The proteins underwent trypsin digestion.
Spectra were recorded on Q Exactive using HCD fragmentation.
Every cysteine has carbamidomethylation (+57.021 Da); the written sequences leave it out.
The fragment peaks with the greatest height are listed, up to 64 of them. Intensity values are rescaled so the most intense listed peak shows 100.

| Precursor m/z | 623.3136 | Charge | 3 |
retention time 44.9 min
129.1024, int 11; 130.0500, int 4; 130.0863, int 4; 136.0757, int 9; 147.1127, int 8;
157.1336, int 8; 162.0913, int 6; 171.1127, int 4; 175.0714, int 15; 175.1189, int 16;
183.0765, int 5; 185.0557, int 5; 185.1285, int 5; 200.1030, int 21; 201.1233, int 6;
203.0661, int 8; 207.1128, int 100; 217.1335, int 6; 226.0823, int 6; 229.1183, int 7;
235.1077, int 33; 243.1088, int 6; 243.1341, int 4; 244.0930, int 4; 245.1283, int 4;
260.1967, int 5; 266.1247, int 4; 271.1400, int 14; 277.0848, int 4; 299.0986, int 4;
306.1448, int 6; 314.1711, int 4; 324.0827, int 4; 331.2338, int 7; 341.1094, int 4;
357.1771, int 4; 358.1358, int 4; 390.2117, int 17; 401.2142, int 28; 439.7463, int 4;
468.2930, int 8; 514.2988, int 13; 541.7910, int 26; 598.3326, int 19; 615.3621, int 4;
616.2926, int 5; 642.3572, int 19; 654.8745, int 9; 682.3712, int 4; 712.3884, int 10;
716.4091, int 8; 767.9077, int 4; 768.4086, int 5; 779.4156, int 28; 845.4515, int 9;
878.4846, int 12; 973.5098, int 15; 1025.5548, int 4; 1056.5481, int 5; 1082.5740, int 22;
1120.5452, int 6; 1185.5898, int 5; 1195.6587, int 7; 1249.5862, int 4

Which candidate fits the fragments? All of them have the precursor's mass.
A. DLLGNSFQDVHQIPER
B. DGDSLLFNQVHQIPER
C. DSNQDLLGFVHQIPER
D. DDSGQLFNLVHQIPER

C fits best.

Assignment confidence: 0.99
Annotated peaks: 171.11 internal LG; 175.07 a2; 175.12 y1; 185.06 b2-18; 201.12 internal DL-28; 203.07 b2; 229.12 internal DL; 243.11 internal NQ; 244.09 internal QD; 266.12 internal HQ; 299.10 b3-18; 357.18 internal QDL; 358.14 internal NQD; 390.21 y6^2; 401.21 y3; 439.75 y7^2; 514.30 y4; 541.79 y9^2; 598.33 y10^2; 642.36 y5; 654.87 y11^2; 712.39 y12^2; 767.91 y13-17^2; 768.41 y13-17^2 13C; 779.42 y6; 878.48 y7; 1025.55 y8; 1082.57 y9; 1195.66 y10